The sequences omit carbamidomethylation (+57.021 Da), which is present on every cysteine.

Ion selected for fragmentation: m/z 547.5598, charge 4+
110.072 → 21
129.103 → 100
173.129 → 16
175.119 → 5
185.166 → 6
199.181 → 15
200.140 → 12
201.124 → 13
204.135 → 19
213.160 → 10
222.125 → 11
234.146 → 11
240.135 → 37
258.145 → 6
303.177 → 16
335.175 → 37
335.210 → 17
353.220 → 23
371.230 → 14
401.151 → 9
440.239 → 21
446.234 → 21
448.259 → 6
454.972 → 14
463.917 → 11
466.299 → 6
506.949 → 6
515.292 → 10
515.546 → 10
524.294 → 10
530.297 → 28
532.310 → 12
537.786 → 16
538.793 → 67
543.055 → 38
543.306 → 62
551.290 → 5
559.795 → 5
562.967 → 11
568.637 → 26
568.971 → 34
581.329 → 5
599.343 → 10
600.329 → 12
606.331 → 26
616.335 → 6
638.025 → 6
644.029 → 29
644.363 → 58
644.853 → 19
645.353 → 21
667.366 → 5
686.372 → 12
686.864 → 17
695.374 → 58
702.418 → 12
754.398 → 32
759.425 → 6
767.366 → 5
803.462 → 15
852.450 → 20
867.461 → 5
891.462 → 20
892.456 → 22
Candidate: EKLIDAKTGLQVHSNLHAGR
Estimated confidence: 99%
Precursor error: +8.3 ppm | Bonds covered: 15 of 19 | Organism: Homo sapiens | Neutral mass: 2186.210 Da | Residues whose order the peaks leave open: E1-K2, Q11-V12, N15-L16, A18-G19
Peak identities:
110.072 → 21 "immonium H"
129.103 → 100 "?"
173.129 → 16 "?"
175.119 → 5 "y1"
185.166 → 6 "?"
199.181 → 15 "?"
200.140 → 12 "int AK"
201.124 → 13 "?"
204.135 → 19 "?"
213.160 → 10 "?"
222.125 → 11 "?"
234.146 → 11 "b4-NH3++"
240.135 → 37 "b2-H2O"
258.145 → 6 "b2"
303.177 → 16 "y3"
335.175 → 37 "?"
335.210 → 17 "?"
353.220 → 23 "b3-H2O"
371.230 → 14 "b3"
401.151 → 9 "?"
440.239 → 21 "y4"
446.234 → 21 "y8++"
448.259 → 6 "?"
454.972 → 14 "?"
463.917 → 11 "y13+++"
466.299 → 6 "b4-H2O"
506.949 → 6 "?"
515.292 → 10 "?"
515.546 → 10 "?"
524.294 → 10 "?"
530.297 → 28 "y15+++"
532.310 → 12 "?"
537.786 → 16 "?"
538.793 → 67 "?"
543.055 → 38 "precursor-H2O++++"
543.306 → 62 "precursor-NH3++++"
551.290 → 5 "y10-NH3++"
559.795 → 5 "y10++"
562.967 → 11 "?"
568.637 → 26 "y16+++"
568.971 → 34 "y16+++ M+1"
581.329 → 5 "b5-H2O"
599.343 → 10 "b5"
600.329 → 12 "?"
606.331 → 26 "y17+++"
616.335 → 6 "y11++"
638.025 → 6 "?"
644.029 → 29 "y18+++"
644.363 → 58 "y18+++ M+1"
644.853 → 19 "y12++"
645.353 → 21 "y12++ M+1"
667.366 → 5 "y6"
686.372 → 12 "y13-H2O++"
686.864 → 17 "y13-NH3++"
695.374 → 58 "y13++"
702.418 → 12 "?"
754.398 → 32 "y7"
759.425 → 6 "y14++"
767.366 → 5 "?"
803.462 → 15 "?"
852.450 → 20 "y16++"
867.461 → 5 "?"
891.462 → 20 "y8"
892.456 → 22 "?"

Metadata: The sample analysed here came from Homo sapiens. The digesting enzyme was trypsin. Acquired with HCD fragmentation.